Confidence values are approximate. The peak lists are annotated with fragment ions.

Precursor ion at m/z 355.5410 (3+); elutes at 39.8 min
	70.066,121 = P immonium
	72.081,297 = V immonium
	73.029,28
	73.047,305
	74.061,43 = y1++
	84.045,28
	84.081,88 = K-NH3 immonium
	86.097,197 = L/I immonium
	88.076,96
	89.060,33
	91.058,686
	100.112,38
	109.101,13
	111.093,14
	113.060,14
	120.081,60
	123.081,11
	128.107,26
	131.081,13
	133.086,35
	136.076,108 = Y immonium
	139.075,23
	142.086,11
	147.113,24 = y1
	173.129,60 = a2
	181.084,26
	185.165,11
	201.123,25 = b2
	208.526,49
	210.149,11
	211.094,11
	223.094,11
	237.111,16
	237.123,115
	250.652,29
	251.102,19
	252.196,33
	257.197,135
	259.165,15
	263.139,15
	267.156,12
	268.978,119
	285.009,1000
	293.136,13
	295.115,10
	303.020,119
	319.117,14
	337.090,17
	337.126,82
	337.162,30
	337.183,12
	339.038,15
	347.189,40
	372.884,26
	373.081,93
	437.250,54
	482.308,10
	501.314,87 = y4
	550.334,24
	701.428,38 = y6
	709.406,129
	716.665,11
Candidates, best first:
#1 VTYSLPRTK (70%)
#2 something unlisted (30%)

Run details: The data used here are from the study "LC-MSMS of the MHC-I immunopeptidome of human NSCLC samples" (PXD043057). The sample under study is from Homo sapiens. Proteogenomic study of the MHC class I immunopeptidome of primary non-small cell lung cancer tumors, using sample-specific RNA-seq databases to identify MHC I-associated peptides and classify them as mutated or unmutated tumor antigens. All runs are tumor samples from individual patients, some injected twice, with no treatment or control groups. Sample details: material: lung tumor tissue; clinical group: non-small cell lung carcinoma; extract: MHC class I immunoprecipitation (W6/32), eluted peptides. Note that the peptides were measured with no protease digestion. These spectra were measured on orbitrap.